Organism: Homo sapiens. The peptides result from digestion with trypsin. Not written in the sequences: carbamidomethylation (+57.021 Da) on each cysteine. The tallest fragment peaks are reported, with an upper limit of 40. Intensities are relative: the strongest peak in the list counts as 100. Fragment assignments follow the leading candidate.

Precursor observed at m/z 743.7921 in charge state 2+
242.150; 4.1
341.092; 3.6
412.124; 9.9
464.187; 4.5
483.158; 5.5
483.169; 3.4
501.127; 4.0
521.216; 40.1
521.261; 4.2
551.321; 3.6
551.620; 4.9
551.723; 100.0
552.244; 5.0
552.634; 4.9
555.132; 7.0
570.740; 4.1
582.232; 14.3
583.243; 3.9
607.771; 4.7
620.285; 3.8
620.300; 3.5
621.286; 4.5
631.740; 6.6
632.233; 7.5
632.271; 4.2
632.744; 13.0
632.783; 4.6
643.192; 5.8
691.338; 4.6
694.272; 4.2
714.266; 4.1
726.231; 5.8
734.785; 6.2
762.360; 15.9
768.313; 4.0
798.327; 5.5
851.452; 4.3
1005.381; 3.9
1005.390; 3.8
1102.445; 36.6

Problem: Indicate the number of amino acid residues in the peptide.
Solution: Number of residues: 12.

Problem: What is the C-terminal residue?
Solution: Residue: arginine (R).

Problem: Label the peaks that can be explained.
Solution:
  242.150 internal-AAV
  341.092 internal-PY[Phospho]
  483.169 internal-PY[Phospho]AA
  521.216 y4
  551.723 y9(2+)
  582.232 internal-PY[Phospho]AAV
  620.285 y5
  631.740 y10(2+)
  762.360 y7
  1005.390 y8
  1102.445 y9

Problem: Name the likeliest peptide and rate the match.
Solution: [Gln->pyro-Glu]-QLCPY[Phospho]AAVGECR, 90%